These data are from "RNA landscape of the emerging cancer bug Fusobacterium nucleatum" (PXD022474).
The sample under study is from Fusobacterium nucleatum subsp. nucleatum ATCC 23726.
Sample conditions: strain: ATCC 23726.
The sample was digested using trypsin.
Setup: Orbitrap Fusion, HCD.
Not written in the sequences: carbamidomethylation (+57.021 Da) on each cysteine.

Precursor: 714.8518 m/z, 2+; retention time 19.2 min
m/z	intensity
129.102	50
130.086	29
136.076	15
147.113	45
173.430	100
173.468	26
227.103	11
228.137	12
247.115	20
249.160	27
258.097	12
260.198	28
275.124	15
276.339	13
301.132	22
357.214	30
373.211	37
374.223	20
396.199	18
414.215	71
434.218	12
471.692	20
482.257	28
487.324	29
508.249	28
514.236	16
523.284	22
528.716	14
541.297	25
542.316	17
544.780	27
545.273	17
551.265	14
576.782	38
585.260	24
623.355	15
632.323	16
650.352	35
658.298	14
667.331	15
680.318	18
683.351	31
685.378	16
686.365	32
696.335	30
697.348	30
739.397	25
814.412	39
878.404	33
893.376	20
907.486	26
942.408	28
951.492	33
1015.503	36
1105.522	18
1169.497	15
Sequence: IYHHEM[Oxidation]DINIK (prob. 99%)
Mods: oxidation on M6 | Calculated mass: 1427.6867 Da | Intensity explained: 42% | Bond coverage: 8 of 10 | From protein: arsenite-transporting ATPase (HMPREF0397_1651, D5REL6) | Location: 343-353 | Precursor neutral mass: 1427.689 Da
Labelled peaks:
414.215 b3
129.102 y1-H2O
147.113 y1
576.782 y9++
1015.503 y8
951.492 y8-CH4SO
357.214 y3-NH3
487.324 y4
130.086 y1-NH3
260.198 y2
508.249 y8++
544.780 y9-CH4SO++
249.160 a2
585.260 b9++
471.692 b7++
396.199 b3-H2O
680.318 b5
1169.497 b9
136.076 Y immonium
658.298 y10++
551.265 b4